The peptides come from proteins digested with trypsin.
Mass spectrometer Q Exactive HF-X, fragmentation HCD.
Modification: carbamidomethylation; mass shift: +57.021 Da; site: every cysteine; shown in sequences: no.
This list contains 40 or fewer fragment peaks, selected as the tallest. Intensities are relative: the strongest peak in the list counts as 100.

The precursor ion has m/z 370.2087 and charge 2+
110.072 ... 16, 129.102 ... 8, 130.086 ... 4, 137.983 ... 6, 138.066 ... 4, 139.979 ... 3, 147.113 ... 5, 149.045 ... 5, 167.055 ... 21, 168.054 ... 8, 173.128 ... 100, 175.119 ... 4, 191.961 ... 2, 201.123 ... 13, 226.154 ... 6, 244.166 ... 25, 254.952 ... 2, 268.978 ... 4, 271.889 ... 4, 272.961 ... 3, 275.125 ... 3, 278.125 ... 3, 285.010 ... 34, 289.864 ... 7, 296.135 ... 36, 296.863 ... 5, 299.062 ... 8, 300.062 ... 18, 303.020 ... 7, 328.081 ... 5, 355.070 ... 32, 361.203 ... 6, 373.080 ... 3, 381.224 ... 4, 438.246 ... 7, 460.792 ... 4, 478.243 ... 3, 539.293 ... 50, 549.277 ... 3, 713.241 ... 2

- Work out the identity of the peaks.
  y(1) +K	147.113
y(2) +P	244.166
y(3) +H	381.224
y(4) +G	438.246
y(5) +T	539.293
b(2) +SL	201.123
y(1)-H2O	129.102
y(1)-NH3	130.086
y(2)-H2O	226.154
b(5)-H2O	478.243
a(2)	173.128
prec-H2O++	361.203
int(TGH-H2O)	278.125
int(TGH)	296.135
immonium H	110.072

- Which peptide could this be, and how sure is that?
  SLTGHPK
Chance of being right: 0.99
Lower-ranked matches: -